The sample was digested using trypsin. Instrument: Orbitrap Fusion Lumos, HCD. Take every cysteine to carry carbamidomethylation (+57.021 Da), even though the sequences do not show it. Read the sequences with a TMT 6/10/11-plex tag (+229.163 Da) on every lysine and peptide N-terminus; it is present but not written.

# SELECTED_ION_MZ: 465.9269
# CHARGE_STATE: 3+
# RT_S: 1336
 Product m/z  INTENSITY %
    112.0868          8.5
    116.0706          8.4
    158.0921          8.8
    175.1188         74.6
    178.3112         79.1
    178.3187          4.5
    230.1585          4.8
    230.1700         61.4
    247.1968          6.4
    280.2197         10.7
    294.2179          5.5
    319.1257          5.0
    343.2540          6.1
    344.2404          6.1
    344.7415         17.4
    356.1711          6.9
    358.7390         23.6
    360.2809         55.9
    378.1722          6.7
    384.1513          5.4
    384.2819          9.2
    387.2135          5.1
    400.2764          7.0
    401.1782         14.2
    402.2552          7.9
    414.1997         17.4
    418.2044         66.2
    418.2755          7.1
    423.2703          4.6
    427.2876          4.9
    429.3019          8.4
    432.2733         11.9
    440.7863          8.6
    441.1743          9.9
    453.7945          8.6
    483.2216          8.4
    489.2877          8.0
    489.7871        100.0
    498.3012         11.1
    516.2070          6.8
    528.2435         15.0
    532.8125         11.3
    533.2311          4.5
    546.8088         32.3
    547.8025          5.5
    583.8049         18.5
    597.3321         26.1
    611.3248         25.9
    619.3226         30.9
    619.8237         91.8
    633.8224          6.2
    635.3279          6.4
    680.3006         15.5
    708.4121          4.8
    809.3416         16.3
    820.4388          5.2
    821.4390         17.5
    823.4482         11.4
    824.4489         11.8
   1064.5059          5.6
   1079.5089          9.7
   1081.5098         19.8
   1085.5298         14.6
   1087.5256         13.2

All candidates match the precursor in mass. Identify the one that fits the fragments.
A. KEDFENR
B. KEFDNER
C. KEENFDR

The peptide is KEFDNER (B). Count of matched b and y ions: 8 for A, 11 for B and 6 for C.

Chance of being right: 99%
Peak identities: 112.0868 -> imm(R-17), 158.0921 -> y1-17, 175.1188 -> y1, 230.1700 -> intact tag, 294.2179 -> b1^2, 358.7390 -> b2^2, 401.1782 -> y3-17, 418.2044 -> y3, 423.2703 -> b3-18^2, 432.2733 -> b3^2, 489.7871 -> b4^2, 516.2070 -> y4-17, 533.2311 -> y4, 546.8088 -> b5^2, 611.3248 -> b6^2, 680.3006 -> y5, 809.3416 -> y6